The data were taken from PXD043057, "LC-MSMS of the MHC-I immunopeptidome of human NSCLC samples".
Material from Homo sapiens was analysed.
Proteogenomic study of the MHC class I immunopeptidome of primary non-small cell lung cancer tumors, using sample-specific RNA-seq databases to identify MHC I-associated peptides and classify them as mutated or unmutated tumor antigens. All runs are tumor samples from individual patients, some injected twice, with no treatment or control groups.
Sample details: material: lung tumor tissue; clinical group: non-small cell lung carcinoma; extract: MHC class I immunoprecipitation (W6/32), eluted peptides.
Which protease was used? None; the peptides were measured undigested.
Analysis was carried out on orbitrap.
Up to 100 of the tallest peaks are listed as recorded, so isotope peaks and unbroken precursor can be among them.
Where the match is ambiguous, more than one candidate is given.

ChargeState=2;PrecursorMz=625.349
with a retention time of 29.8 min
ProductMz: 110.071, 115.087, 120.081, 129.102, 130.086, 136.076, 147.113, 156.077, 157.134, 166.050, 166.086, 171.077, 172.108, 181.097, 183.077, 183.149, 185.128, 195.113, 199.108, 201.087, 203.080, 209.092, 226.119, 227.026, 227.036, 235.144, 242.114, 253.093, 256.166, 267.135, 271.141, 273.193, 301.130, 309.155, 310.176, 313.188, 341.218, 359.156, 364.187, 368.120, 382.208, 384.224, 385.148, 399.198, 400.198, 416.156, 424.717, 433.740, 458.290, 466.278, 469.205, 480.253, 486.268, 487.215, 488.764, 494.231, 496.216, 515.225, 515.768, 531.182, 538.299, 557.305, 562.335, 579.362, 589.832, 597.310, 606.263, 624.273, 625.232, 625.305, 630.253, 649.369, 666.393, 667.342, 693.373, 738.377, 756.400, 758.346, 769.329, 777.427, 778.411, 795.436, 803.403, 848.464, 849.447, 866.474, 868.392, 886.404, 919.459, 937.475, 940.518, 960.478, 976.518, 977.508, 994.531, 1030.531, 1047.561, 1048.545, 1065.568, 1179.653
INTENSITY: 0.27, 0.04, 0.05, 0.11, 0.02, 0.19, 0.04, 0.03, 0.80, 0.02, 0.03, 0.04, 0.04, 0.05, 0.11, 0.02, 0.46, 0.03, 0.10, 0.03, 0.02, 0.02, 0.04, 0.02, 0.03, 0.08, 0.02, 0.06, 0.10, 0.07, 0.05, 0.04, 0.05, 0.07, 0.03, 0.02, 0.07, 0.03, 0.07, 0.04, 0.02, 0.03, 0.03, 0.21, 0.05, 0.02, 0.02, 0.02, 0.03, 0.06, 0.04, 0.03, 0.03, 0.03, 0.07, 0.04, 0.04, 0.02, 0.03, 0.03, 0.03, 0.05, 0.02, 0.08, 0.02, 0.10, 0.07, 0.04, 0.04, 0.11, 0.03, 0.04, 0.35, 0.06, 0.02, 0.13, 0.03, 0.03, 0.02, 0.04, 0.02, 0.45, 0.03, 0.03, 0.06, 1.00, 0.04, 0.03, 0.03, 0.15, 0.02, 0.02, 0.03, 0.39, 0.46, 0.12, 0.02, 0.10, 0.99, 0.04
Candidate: AIAQAESLRYK (99%)
Molecular formula: C55H92N16O17; Matched intensity: 65%; Bonds covered: 10 of 10; Taxon: Homo sapiens; Precursor neutral mass: 1248.683 Da; Order not fixed by the main ion series: none
What each peak is: 866.474: y7, 1065.568: y9, 157.134: a2, 994.531: y8, 185.128: b2, 795.436: y6, 977.508: y8-NH3, 666.393: y5, 136.076: Imm-Y, 183.077: internal AE-H2O, 129.102: y1-H2O, 256.166: b3, 1048.545: y9-NH3, 579.362: y4, 488.764: y8-H2O 2+, 849.447: y7-NH3, 466.278: y3, 271.141: internal AQA, 649.369: y5-NH3, 777.427: y6-H2O, 147.113: y1, 486.268: internal ESLR, 384.224: b4, 976.518: y8-H2O, 201.087: internal AE, 848.464: y7-H2O, 310.176: y2, 433.740: y7 2+, 778.411: y6-NH3, 562.335: y4-NH3, 130.086: y1-NH3, 589.832: y10 2+, 940.518: b9, 1047.561: y9-H2O, 313.188: internal IAQ